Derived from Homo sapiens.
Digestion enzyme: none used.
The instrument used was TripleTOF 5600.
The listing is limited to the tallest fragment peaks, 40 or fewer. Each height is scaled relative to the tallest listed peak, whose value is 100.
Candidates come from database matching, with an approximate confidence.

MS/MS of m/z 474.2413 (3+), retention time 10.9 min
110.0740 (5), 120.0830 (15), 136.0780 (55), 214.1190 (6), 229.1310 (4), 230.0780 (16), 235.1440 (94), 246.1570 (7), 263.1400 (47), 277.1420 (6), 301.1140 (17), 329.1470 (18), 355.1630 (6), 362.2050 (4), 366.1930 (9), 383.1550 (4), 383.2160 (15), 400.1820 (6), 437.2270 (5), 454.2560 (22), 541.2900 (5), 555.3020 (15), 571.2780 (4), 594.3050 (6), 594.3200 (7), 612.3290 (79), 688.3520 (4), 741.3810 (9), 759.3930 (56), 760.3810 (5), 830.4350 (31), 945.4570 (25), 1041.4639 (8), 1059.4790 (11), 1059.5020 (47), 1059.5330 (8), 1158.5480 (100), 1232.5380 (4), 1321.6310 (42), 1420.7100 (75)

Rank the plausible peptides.
VYVNDAFGTAHRA
Estimated probability: 0.90
Runners-up: none

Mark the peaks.
110.0740 [immonium H], 120.0830 [immonium F], 136.0780 [immonium Y], 214.1190 [internal VN], 229.1310 [y2-17], 230.0780 [internal ND], 235.1440 [a2], 246.1570 [y2], 263.1400 [b2], 301.1140 [internal NDA], 329.1470 [internal VND], 362.2050 [b3], 366.1930 [y3-17], 383.2160 [y3], 400.1820 [internal VNDA], 437.2270 [y4-17], 454.2560 [y4], 555.3020 [y5], 571.2780 [y11-17(2+)], 612.3290 [y6], 741.3810 [y7-18], 759.3930 [y7], 830.4350 [y8], 945.4570 [y9], 1059.5020 [y10], 1321.6310 [y12], 1420.7100 [precursor]

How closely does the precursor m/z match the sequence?
Calculation gives m/z 474.2371, hence an error of +8.8 ppm.

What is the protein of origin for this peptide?
Phosphoglycerate kinase 1 (PGK1, P00558), residues 160 to 172; it is shared, with other genes numbering 1.

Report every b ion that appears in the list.
b2 and b3.

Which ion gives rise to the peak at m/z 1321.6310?
Ion: y12. m/z: 1321.6310. Corresponds to the last 12 residues (YVNDAFGTAHRA), charge 1+.